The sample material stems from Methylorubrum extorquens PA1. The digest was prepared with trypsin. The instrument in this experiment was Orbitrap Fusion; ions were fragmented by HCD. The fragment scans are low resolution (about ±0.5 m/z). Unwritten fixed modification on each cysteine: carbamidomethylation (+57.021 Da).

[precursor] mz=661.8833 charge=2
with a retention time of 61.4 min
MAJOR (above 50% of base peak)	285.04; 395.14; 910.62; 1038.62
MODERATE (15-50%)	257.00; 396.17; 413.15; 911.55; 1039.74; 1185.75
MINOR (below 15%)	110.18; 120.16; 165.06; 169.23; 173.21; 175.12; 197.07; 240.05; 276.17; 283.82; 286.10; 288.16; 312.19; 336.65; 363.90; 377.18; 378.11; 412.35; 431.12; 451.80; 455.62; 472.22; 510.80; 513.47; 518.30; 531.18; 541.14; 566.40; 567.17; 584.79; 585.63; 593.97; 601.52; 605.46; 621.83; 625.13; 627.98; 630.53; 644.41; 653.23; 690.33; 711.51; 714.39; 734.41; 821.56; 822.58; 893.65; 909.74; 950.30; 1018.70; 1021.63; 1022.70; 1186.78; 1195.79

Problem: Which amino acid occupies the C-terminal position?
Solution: Residue: arginine (R).

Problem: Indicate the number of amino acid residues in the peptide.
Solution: Residues: 11.

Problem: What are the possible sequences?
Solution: HFQPVIEAIIR (prob. 0.99)

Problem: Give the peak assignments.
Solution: Imm-F 120.16, y(1) 175.12, a(2) 257.00, b(2) 285.04, y(2) 288.16, b(3)-H2O 395.14, b(3) 413.15, y(4) 472.22, y(9)-H2O 2+ 510.80, y(6) 714.39, y(8) 910.62, y(8) isotope 911.55, y(9)-NH3 1021.63, y(9)-NH3 isotope 1022.70, y(9) 1038.62, y(9) isotope 1039.74, y(10) 1185.75, y(10) isotope 1186.78